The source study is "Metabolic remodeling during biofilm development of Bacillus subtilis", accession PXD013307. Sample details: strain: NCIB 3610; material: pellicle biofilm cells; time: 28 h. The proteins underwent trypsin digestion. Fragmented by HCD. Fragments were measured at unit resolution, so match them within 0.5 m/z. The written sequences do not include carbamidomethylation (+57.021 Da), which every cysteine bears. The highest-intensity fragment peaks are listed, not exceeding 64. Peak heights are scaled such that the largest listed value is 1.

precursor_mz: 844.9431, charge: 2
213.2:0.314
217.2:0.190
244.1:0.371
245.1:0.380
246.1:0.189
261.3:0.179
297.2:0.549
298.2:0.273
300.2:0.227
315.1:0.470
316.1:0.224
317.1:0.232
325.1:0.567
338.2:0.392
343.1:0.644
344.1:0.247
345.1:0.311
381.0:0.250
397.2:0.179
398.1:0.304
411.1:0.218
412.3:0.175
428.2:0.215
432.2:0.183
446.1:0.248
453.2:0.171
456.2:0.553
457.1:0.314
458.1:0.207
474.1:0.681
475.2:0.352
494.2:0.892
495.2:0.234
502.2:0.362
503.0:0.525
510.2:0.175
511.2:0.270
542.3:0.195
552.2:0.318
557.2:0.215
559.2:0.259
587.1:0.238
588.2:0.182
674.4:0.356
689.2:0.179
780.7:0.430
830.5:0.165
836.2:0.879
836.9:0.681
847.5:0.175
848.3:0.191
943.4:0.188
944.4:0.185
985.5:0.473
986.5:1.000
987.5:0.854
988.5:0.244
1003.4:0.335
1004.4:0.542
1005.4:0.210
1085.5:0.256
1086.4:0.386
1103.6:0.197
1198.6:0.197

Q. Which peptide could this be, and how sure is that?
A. EGGVMIVPLSPDRYR (prob. 99%)

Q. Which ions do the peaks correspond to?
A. y3 (494.2), parent-H2O++ (836.2), b5 (474.1), b4 (343.1), b4-H2O (325.1), b5-H2O (456.2), a4 (315.1), y2 (338.2), b3 (244.1), y8++ (502.2), y8 (1003.4), a6 (559.2), y9-NH3 (1085.5), a5 (446.1), b6 (587.1), y3 M+1 (495.2), y10-NH3 (1198.6), y5-NH3 (689.2)

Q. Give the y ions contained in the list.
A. y2, y3 and y8.

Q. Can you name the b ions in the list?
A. b3, b4, b5 and b6.

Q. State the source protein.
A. Uncharacterized aromatic compound monooxygenase YhjG (yhjG, O07561), residues 203 to 217.

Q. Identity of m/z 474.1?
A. m/z: 474.1 | Ion: b5 | Description: the first 5 residues (EGGVM), charge 1+